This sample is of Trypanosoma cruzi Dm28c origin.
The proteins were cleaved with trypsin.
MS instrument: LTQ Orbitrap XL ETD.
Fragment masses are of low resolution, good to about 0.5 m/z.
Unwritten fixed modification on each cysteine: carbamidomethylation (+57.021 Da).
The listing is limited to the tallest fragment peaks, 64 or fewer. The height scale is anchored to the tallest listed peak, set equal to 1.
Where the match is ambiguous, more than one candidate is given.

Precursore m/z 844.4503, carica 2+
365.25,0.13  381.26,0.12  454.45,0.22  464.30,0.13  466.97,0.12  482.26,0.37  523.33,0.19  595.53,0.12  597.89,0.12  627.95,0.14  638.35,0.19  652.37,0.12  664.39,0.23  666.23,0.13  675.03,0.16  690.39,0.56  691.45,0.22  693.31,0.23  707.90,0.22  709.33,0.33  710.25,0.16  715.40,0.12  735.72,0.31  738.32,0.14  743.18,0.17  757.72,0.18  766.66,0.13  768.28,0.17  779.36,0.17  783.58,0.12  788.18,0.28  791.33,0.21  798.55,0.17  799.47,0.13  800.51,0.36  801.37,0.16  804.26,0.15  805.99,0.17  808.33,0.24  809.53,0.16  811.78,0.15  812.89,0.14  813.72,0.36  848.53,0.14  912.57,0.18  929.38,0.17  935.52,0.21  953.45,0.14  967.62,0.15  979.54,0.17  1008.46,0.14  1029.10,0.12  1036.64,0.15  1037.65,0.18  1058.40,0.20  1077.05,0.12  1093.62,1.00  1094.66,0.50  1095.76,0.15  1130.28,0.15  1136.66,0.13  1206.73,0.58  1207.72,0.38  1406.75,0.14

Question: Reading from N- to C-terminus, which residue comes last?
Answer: Lysine (K)

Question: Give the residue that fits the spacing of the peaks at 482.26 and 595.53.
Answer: The difference is 113.27, which corresponds to leucine or isoleucine (L/I), residue mass 113.08.

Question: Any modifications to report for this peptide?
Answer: No modification to report.

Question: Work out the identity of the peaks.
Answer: 1093.62 y10, 1206.73 y11, 1094.66 y10 M+1, 1207.72 y11 M+1, 482.26 b5, 709.33 y6, 788.18 y15^2, 454.45 a5, 935.52 y8, 523.33 y4, 638.35 y5, 710.25 y6 M+1, 1036.64 y9, 848.53 b9-H2O, 1406.75 y13, 464.30 b5-H2O, 365.25 b4-H2O, 652.37 b7, 595.53 b6

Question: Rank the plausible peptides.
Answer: IPATVIGTILADESCK [0.99]

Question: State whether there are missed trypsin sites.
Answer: Zero.